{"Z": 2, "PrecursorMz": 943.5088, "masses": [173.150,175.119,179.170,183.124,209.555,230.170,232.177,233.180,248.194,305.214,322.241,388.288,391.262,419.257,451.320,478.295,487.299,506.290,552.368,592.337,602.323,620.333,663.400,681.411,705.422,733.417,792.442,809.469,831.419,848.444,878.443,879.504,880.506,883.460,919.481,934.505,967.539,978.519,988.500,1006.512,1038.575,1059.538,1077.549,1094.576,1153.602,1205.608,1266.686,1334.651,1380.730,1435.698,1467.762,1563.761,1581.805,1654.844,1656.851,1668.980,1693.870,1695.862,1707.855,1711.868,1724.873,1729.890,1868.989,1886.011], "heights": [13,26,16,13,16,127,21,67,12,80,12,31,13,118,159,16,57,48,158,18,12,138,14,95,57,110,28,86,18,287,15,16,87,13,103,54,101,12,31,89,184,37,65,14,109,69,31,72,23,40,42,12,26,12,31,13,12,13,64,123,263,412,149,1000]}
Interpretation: [+304.2071]-NSNIDASAQETK[+304.2071]
Match probability: 0.99
PTMs: a TMTpro tag on the N-terminus and a TMTpro tag on K12
Monoisotopic mass: 1885.0038 Da
Mass error: -0.4 ppm
Matched intensity: 69%
Cleavages seen: 11 of 11
Protein: Microtubule-associated protein (MAP4, A0A9F5IVT9)
Location: 1017-1028
Protein's organism: Python bivittatus
Explained peaks:
451.320 y1
552.368 y2
681.411 y3
809.469 y4
880.506 y5
967.539 y6
1038.575 y7
1153.602 y8
1266.686 y9
1380.730 y10
1467.762 y11
419.257 b1
506.290 b2
620.333 b3
733.417 b4
848.444 b5
919.481 b6
1006.512 b7
1077.549 b8
1205.608 b9
1334.651 b10
1435.698 b11
663.400 y3-H2O
792.442 y4-NH3
602.323 b3-H2O
831.419 b5-NH3
988.500 b7-H2O
1059.538 b8-H2O
391.262 a1
478.295 a2
592.337 a3
705.422 a4
978.519 a7
934.505 prec-H2O++
1886.011 prec
305.214 cleaved tag

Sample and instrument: Taxon: Python bivittatus. Sample conditions: material: heart ventricle tissue; mixed: pooled feeding timepoints (TMT multiplex). Protein digestion was performed with trypsin. Source instrument: Q Exactive HF-X. Peaks come from MaxQuant's processed lists, in which most multiply charged fragments are given as 1+.